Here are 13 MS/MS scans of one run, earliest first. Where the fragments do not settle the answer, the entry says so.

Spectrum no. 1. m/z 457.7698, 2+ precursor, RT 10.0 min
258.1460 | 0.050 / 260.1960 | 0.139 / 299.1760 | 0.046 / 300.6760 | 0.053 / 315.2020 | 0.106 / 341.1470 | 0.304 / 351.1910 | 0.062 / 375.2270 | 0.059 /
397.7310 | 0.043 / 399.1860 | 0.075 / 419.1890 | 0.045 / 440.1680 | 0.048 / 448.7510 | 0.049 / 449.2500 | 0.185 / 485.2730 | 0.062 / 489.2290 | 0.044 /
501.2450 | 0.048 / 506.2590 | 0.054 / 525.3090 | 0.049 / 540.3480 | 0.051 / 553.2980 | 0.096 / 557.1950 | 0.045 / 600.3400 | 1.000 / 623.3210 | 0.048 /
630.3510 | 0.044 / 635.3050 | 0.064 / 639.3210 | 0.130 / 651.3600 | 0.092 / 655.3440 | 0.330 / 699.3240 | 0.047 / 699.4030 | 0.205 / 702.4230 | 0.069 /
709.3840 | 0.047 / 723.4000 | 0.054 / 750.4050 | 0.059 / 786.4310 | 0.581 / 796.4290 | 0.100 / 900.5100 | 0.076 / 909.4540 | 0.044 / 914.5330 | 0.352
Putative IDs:
1. KSVPQDIK, very strong, 98%
Peaks accounted for: 260.1960 -> y2, 375.2270 -> y3, 600.3400 -> y5, 300.6760 -> y5(2+), 699.4030 -> y6, 786.4310 -> y7, 315.2020 -> b3, 655.3440 -> b6, 485.2730 -> y4-H2O, 750.4050 -> b7-H2O, 449.2500 -> precursor-NH3(2+), 914.5330 -> precursor, 341.1470 -> internal PQD

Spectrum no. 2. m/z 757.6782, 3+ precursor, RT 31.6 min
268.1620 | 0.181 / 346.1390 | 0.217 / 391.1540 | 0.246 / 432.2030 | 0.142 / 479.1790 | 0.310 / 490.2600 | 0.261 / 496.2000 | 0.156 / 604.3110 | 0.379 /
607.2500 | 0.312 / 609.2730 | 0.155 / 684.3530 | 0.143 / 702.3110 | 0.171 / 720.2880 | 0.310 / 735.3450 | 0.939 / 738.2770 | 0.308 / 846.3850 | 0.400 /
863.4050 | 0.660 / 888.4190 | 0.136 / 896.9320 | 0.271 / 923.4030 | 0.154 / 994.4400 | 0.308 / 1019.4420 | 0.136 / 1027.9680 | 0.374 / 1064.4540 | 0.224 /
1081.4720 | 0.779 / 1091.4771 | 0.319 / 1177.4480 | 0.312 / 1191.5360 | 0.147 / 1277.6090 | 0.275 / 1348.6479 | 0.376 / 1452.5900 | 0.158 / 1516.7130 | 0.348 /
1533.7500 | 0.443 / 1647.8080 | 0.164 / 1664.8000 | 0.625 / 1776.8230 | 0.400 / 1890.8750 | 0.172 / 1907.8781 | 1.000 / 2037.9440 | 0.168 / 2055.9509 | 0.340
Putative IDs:
1. DTFDQMGKPAVSMQMNSQGAK, very strong, 99%
Peaks accounted for: 490.2600 -> y5, 604.3110 -> y6, 735.3450 -> y7, 863.4050 -> y8, 432.2030 -> y8(2+), 994.4400 -> y9, 1081.4720 -> y10, 1348.6479 -> y13, 1533.7500 -> y15, 1664.8000 -> y16, 896.9320 -> y17(2+), 1907.8781 -> y18, 1027.9680 -> y19(2+), 479.1790 -> b4, 738.2770 -> b6, 923.4030 -> b8, 1091.4771 -> b10, 846.3850 -> y8-NH3, 1064.4540 -> y10-NH3, 1516.7130 -> y15-NH3, 888.4190 -> y17-NH3(2+), 1890.8750 -> y18-NH3, 2037.9440 -> y19-NH3, 346.1390 -> b3-H2O

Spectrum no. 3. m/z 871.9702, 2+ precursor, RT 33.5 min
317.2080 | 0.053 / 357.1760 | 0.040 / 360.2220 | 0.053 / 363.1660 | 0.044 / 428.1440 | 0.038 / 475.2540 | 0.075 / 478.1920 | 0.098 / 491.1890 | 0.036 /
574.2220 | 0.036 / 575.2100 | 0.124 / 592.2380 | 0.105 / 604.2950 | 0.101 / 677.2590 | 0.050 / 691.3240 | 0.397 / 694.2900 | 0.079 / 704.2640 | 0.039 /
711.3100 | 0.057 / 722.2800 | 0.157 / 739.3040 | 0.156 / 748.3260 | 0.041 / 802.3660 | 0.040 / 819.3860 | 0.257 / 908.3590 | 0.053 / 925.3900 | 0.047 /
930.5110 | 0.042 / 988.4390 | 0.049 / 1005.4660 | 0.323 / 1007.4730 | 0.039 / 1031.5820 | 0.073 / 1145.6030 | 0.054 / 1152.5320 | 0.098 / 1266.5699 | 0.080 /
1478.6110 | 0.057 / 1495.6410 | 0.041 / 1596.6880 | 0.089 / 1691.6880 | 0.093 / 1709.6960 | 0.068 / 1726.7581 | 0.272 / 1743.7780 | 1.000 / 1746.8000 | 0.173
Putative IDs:
1. INELQNTGSEVQIIGK, strong, 90%
Peaks accounted for: 930.5110 -> y9, 1031.5820 -> y10, 1145.6030 -> y11, 357.1760 -> b3
Likely also present: FTNDNFWQSEDNVK, charge 2, m/z 872.38; its peaks: 360.2220 -> y3, 363.1660 -> b3, 475.2540 -> y4, 478.1920 -> b4, 592.2380 -> b5, 604.2950 -> y5, 691.3240 -> y6, 739.3040 -> b6, 819.3860 -> y7, 925.3900 -> b7, 1005.4660 -> y8, 1152.5320 -> y9, 1266.5699 -> y10, 1495.6410 -> y12, 1596.6880 -> y13

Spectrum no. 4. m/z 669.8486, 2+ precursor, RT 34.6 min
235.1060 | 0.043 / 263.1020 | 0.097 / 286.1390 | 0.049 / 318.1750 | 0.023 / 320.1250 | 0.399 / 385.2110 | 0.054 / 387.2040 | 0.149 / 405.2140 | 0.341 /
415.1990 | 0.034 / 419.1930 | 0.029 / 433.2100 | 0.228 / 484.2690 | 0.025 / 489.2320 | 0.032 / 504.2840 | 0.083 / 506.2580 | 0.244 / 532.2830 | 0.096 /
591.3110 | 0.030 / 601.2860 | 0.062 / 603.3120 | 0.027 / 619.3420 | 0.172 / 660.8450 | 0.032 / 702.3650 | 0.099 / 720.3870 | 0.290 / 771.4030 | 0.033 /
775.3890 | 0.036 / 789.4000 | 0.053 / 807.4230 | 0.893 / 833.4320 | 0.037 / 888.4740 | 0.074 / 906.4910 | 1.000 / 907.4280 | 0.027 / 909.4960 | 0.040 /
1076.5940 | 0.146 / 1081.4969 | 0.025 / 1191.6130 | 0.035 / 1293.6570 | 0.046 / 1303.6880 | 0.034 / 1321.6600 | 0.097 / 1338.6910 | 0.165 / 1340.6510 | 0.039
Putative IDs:
1. FDGIVSTITSNGK, very strong, 99%
Peaks accounted for: 318.1750 -> y3, 405.2140 -> y4, 506.2580 -> y5, 619.3420 -> y6, 720.3870 -> y7, 807.4230 -> y8, 906.4910 -> y9, 1076.5940 -> y11, 1191.6130 -> y12, 263.1020 -> b2, 320.1250 -> b3, 433.2100 -> b4, 532.2830 -> b5, 833.4320 -> b8, 387.2040 -> y4-H2O, 489.2320 -> y5-NH3, 702.3650 -> y7-H2O, 789.4000 -> y8-H2O, 888.4740 -> y9-H2O, 415.1990 -> b4-H2O, 235.1060 -> a2, 504.2840 -> a5, 660.8450 -> precursor-H2O(2+), 1338.6910 -> precursor, 286.1390 -> internal DGI, 385.2110 -> internal DGIV

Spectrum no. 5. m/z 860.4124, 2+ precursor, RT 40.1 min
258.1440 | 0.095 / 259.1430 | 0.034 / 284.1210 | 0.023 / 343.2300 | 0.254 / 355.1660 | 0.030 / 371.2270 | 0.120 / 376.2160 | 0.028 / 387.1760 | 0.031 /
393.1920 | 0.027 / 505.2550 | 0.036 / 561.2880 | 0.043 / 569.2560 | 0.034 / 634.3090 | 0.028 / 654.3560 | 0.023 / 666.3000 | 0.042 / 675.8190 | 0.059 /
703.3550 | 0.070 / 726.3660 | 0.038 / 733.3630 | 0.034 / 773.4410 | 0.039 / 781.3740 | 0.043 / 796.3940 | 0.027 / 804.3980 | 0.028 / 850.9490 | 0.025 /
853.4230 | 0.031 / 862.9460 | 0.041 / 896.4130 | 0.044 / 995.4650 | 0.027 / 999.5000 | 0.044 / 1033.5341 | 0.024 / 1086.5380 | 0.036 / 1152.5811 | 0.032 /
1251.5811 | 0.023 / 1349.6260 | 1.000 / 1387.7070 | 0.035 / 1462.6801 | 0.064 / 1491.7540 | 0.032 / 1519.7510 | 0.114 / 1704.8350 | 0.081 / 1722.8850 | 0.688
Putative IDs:
1. TVGLPGEAVDFTEAADK, strong, 90%
Peaks accounted for: 634.3090 -> y6, 781.3740 -> y7, 896.4130 -> y8, 995.4650 -> y9, 1349.6260 -> y13, 1462.6801 -> y14, 1519.7510 -> y15, 258.1440 -> b3, 371.2270 -> b4, 654.3560 -> b7, 1086.5380 -> b11, 666.3000 -> y13-H2O(2+), 569.2560 -> internal PGEAVD

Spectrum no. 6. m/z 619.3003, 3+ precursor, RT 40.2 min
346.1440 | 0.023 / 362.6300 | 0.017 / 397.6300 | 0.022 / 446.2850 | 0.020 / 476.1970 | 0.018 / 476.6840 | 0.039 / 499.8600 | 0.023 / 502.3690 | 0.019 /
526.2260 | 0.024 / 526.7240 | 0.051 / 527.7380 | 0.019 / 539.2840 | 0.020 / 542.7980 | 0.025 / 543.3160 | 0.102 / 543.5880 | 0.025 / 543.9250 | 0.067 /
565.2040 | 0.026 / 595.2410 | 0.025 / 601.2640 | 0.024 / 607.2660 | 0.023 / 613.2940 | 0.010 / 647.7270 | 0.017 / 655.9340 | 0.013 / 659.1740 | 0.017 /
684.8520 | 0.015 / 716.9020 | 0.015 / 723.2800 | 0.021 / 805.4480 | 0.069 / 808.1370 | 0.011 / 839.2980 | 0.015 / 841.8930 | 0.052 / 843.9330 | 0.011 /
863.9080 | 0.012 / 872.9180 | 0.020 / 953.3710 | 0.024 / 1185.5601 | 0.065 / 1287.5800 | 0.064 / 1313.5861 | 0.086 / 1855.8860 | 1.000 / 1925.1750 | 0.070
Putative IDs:
1. EEDNNKPGKEDGNKPGK, weak, 60%
Peaks accounted for: 543.3160 -> y5, 684.8520 -> y13(2+), 863.9080 -> y16(2+), 1313.5861 -> b12, 613.2940 -> precursor-H2O(3+), 1855.8860 -> precursor

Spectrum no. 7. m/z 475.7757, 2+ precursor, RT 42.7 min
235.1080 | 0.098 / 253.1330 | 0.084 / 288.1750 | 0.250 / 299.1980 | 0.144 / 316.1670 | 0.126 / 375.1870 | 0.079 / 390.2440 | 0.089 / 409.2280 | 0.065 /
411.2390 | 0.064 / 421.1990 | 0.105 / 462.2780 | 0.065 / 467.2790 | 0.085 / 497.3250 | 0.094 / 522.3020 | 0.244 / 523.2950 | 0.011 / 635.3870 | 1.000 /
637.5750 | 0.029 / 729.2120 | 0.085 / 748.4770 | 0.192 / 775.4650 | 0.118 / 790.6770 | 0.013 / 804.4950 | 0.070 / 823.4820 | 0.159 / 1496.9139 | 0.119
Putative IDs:
1. MLAYLIAR, weak, 45%
Peaks accounted for: 635.3870 -> y5, 316.1670 -> b3, 288.1750 -> a3, 235.1080 -> internal AY

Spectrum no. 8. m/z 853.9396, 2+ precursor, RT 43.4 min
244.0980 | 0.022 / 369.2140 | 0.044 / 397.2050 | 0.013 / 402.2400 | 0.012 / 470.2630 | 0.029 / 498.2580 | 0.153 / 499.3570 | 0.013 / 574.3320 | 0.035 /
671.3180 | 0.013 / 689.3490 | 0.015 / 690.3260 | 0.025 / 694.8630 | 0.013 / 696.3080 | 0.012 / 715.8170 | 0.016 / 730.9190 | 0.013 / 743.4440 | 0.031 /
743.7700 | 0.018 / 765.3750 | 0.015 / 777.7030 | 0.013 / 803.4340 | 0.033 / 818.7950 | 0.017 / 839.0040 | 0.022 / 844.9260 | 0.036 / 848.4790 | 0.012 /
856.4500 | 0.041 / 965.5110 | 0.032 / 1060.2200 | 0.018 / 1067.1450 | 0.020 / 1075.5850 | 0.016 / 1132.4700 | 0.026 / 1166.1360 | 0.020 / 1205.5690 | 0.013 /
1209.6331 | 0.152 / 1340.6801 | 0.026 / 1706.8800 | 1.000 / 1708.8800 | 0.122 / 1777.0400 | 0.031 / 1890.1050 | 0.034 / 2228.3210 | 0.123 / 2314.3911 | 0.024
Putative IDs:
1. TPVAEPFIYDATNIR, strong, 90%
Peaks accounted for: 402.2400 -> y3, 574.3320 -> y5, 689.3490 -> y6, 965.5110 -> y8, 1209.6331 -> y10, 369.2140 -> b4, 498.2580 -> b5, 470.2630 -> a5, 844.9260 -> precursor-H2O(2+), 1706.8800 -> precursor

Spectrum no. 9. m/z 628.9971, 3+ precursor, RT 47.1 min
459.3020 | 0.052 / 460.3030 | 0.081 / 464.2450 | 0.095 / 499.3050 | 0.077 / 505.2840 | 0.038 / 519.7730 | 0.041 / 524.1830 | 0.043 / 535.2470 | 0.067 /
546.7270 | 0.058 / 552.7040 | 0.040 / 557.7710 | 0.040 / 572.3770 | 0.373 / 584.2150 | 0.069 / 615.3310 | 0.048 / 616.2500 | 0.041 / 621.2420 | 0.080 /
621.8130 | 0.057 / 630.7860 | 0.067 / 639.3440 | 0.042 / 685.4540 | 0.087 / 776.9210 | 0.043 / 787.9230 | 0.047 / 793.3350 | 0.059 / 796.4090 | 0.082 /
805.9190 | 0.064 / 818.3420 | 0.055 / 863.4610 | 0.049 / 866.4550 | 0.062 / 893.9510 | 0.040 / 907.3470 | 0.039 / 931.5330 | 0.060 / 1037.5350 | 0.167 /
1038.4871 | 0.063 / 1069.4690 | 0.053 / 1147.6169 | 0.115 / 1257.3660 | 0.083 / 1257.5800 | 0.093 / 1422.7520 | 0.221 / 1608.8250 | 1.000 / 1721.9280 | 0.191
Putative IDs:
1. YLGEFKSEDMILGALAK, very strong, 99%
Peaks accounted for: 572.3770 -> y6, 685.4540 -> y7, 931.5330 -> y9, 1147.6169 -> y11, 1422.7520 -> y13, 1608.8250 -> y15, 1721.9280 -> y16, 1069.4690 -> b9, 535.2470 -> b9(2+), 796.4090 -> y15-NH3(2+)

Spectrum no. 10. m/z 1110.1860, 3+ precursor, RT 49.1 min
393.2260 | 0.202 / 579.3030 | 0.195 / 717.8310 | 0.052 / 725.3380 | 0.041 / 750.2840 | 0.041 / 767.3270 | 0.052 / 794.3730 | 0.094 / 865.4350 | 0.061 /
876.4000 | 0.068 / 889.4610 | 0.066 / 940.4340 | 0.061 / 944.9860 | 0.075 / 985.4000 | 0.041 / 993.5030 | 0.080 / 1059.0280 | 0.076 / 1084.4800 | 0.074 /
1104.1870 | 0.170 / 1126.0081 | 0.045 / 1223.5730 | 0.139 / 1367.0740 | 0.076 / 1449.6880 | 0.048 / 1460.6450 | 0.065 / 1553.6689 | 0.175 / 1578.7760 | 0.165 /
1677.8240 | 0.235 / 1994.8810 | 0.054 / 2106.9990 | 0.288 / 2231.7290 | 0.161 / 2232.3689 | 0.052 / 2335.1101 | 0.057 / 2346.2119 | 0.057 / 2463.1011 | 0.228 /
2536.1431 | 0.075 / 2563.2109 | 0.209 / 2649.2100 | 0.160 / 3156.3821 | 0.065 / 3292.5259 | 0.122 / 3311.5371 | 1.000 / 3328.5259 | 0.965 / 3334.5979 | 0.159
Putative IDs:
1. TTGENTYTDTQNNLVVQNLDNQANTWFAR, strong, 90%
Peaks accounted for: 393.2260 -> y3, 579.3030 -> y4, 865.4350 -> y7, 993.5030 -> y8, 1449.6880 -> y12, 725.3380 -> y12(2+), 944.9860 -> y16(2+), 1059.0280 -> y18(2+), 767.3270 -> b7, 1553.6689 -> b14, 2106.9990 -> b19, 2649.2100 -> b24, 750.2840 -> b7-NH3, 1104.1870 -> precursor-H2O(3+)

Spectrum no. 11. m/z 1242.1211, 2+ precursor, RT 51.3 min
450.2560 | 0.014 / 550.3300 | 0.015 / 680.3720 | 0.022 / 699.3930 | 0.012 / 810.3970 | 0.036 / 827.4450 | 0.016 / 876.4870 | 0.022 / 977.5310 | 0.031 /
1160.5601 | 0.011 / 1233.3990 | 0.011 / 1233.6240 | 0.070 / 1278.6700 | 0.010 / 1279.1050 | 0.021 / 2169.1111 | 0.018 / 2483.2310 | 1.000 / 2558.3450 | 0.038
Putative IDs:
1. QWLTGLQYMNDGVTPVMVTTTK, strong, 90%
Peaks accounted for: 450.2560 -> y4, 680.3720 -> y6, 876.4870 -> y8, 977.5310 -> y9, 2169.1111 -> y20, 699.3930 -> b6, 827.4450 -> b7, 1233.6240 -> precursor-NH3(2+), 2483.2310 -> precursor

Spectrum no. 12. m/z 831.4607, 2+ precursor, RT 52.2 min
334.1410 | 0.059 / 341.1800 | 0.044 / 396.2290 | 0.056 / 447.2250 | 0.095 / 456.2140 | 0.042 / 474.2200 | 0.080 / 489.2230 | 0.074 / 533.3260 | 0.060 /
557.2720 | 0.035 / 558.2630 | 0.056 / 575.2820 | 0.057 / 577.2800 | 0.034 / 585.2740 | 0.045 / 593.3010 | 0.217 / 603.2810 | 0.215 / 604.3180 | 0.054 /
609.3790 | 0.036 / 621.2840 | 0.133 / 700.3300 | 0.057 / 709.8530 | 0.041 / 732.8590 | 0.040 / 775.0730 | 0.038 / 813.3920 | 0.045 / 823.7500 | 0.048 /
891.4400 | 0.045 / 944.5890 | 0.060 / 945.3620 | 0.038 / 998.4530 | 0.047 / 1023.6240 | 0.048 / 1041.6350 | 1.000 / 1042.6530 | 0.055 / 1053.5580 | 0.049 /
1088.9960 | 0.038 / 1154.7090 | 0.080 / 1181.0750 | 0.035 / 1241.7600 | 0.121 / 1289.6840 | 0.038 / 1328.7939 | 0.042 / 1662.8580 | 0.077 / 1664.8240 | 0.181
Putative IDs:
1. FDASSLPIGQLVLSSK, strong, 90%
Peaks accounted for: 533.3260 -> y5, 944.5890 -> y9, 1041.6350 -> y10, 1154.7090 -> y11, 1241.7600 -> y12, 1328.7939 -> y13, 334.1410 -> b3, 621.2840 -> b6, 1023.6240 -> y10-H2O, 603.2810 -> b6-H2O, 700.3300 -> b7-H2O, 396.2290 -> internal PIGQ

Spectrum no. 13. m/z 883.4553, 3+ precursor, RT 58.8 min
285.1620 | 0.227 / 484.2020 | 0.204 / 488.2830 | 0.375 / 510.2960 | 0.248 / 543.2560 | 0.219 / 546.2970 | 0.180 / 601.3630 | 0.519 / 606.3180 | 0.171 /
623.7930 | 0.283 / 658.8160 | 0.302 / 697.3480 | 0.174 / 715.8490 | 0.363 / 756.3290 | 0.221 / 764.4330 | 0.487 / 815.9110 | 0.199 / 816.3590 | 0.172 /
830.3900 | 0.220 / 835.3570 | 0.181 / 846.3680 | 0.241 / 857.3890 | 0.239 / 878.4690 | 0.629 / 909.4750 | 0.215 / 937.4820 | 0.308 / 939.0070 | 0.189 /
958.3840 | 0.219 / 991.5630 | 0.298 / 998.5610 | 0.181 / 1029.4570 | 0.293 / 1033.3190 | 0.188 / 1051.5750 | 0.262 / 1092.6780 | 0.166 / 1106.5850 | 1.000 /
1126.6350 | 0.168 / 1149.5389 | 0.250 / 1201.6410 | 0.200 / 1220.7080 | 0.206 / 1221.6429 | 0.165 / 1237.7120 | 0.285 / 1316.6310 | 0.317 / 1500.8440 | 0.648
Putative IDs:
1. IADNSAAMTTATPAIIDINYILAER, strong, 90%
Peaks accounted for: 488.2830 -> y4, 601.3630 -> y5, 764.4330 -> y6, 878.4690 -> y7, 991.5630 -> y8, 1106.5850 -> y9, 1500.8440 -> y13, 1316.6310 -> b14, 1201.6410 -> y10-H2O, 484.2020 -> b5-NH3, 756.3290 -> b8-H2O, 857.3890 -> b9-H2O, 1029.4570 -> b11-H2O, 510.2960 -> internal PAIID

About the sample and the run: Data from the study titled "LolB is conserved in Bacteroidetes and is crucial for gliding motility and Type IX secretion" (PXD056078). Taxon: Flavobacterium johnsoniae. The proteins underwent trypsin digestion. Instrument = timsTOF Pro.